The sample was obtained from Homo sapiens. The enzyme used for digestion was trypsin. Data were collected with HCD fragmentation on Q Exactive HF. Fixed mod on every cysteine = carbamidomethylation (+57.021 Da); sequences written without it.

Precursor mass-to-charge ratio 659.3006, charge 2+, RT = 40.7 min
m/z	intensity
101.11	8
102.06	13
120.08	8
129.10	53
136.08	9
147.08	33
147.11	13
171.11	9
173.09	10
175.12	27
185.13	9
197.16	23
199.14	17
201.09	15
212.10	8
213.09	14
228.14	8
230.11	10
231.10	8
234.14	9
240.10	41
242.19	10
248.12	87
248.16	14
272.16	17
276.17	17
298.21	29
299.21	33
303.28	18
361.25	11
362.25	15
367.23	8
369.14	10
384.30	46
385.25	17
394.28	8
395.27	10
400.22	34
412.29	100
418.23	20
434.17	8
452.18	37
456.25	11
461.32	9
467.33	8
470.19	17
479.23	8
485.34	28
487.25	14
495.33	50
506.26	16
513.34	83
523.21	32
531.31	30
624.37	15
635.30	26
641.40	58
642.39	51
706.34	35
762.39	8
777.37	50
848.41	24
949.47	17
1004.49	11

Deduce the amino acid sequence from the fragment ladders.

Precursor at m/z 659.3006 and 2+, hence neutral mass 1316.587 Da.

y series read C-terminus first; origin at water plus a proton (19.018):
y1 175.12: +156.10 = R
y2 276.17: +101.05 = T
y4 506.26: +230.09 = a gap (could be E + T, or M + V, in either order)
y5 635.30: +129.04 = E
y6 706.34: +71.04 = A
y7 777.37: +71.03 = A
y8 848.41: +71.04 = A
From the last y ion up to MH+: 469.18 = a gap, not read here

b ions read from the N-terminal end; the starting point is a proton (1.007):
b ion 240.10: +239.09 = a gap, not read here
b ion 369.14: +129.04 = E
b ion 470.19: +101.05 = T

So far the sequence reads {239.09}ETAAAE{230.09}TR, with masses in place of the unread parts.

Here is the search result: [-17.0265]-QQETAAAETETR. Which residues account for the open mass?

239.09 = [-17.0265]-QQ (calculated 239.091)
230.09 = TE (calculated 230.090)
Calculated mass 1316.584 Da; observed 1316.587 Da.

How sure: 99%
Interpreted peaks: y7 (777.37), b2 (240.10), b4-18 (452.18), y6 (706.34), b5-18 (523.21), y1 (175.12), y5 (635.30), y8 (848.41), y2 (276.17), b4 (470.19), y4 (506.26), imm(E) (102.06), b3 (369.14), a2 (212.10)